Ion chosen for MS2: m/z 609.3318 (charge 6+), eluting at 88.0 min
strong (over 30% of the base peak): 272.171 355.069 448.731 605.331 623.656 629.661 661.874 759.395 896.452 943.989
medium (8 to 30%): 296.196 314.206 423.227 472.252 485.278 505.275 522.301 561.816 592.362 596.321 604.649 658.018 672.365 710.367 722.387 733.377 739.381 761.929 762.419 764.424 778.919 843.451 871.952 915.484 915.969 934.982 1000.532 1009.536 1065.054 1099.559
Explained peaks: 272.171 is y2; 472.252 is y4; 672.365 is y6; 759.395 is y7; 896.452 is y8; 448.731 is y8^2+; 1009.536 is y9; 505.275 is y9^2+; 561.816 is y10^2+; 605.331 is y11^2+; 661.874 is y12^2+; 761.929 is y14^2+; 423.227 is b4; 522.301 is b5; 764.424 is b7; 722.387 is b13^2+; 778.919 is b14^2+; 843.451 is b15^2+; 871.952 is b16^2+; 915.484 is b17^2+; 943.989 is b18^2+; 629.661 is b18^3+; 1000.532 is b19^2+; 1065.054 is b20^2+; 710.367 is b20^3+; 739.381 is b21^3+; 596.321 is y11-H2O^2+; 934.982 is b18-H2O^2+; 1099.559 is b21-H2O^2+; 296.196 is internal-SII-H2O; 314.206 is internal-SII
Peptide call: VSVHVIEGDHRTLLEGSGLESIISIIHSSLAEPR
Confidence: almost certain, 99%
Competing matches: none
Modifications: none
Elemental formula: C159H264N46O52
Calculated monoisotopic mass: 3649.9428 Da
Error: +1.2 ppm
Matched intensity: 83%
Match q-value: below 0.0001
Protein match: Fatty acid synthase (FASN, P49327)
Species: Homo sapiens
Neutral mass: 3649.947 Da
Stretches of unproven order: V1-H4, I6-E7, G8-L13, S29-L30, A31-E32, P33-R34

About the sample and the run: The sample originates from Homo sapiens. Conditions of this sample: strain: HEK293; material: cell lysate; extract: GFP-Trap affinity pull-down. The proteins underwent trypsin digestion. Instrument and fragmentation method: Q Exactive HF-X, HCD.